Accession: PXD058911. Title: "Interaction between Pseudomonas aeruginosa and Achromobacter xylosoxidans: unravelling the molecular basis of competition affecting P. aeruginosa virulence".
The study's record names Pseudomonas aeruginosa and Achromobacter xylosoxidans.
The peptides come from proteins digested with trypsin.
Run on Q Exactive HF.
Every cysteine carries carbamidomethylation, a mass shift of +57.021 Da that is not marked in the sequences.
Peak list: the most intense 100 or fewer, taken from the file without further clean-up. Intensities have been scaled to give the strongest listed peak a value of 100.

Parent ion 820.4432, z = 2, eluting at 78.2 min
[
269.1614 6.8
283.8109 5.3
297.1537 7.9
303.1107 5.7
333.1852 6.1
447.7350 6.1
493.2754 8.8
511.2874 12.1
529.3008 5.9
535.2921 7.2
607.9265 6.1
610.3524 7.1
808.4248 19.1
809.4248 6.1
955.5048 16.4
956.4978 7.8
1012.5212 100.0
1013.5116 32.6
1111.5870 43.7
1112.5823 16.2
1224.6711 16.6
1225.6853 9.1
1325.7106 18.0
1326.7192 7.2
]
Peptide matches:
#1 GGTVTLVGFGTFAVSAR (prob. 0.90)
Elemental formula: C74H118N20O22
Monoisotopic mass: 1638.8730 Da
Precursor error: -0.7 ppm
Bond coverage: 7 of 16
Protein match: DNA-binding protein HU (AL504_10080, A0A0A5J9Q2)
Organism: Alcaligenes xylosoxydans
Order not fixed by the main ion series: G1-V4, G10-V14, S15-R17
Peaks accounted for: 1012.5212: y_10+ | 1111.5870: y_11+ | 808.4248: y_8+ | 1325.7106: y_13+ | 1224.6711: y_12+ | 955.5048: y_9+ | 1112.5823: y_11+ iso1 | 511.2874: b_6-H2O+ | 1225.6853: y_12+ iso1 | 297.1537: b_4-H2O+ | 1326.7192: y_13+ iso1 | 610.3524: b_7-H2O+ | 333.1852: y_3+ | 809.4248: y_8+ iso1 | 529.3008: b_6+